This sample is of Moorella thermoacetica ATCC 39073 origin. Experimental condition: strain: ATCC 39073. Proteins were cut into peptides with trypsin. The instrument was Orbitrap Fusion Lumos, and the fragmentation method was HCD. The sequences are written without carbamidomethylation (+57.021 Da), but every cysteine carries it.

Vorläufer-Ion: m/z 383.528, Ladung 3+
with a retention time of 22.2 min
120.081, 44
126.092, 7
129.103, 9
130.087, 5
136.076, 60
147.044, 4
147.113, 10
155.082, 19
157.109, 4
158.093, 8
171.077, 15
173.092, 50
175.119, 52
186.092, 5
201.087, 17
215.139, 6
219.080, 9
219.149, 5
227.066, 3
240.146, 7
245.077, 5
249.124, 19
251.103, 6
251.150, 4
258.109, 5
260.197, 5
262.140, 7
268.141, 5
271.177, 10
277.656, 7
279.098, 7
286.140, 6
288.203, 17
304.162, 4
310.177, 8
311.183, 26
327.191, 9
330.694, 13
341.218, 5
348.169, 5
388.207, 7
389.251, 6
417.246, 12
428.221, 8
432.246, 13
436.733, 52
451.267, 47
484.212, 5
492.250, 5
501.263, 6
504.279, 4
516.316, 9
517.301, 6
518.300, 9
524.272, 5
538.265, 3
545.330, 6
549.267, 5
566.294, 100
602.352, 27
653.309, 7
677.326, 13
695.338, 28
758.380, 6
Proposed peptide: FEPDRDITR
Estimated confidence: probable
Close rivals: FEPDRDTIR [unlikely]
The peaks leave doubt about the order of one residue pair.
Modified residues: none | Molecular formula: C49H77N15O17 | Calculated mass: 1147.5622 Da | Cleavages seen: 6 of 8 | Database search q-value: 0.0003 | Neutral mass: 1147.562 Da | Order not fixed by the main ion series: F1-E2, I7-T8
Peak labels (top candidate): 436.733 -> y7(2+); 175.119 -> y1; 120.081 -> immonium F; 249.124 -> a2; 330.694 -> y5(2+); 428.221 -> y7-17(2+); 158.093 -> y1-17; 388.207 -> y6(2+); 389.251 -> y3; 758.380 -> y6-17; 492.250 -> y8-18(2+); 504.279 -> y4; 157.109 -> y1-18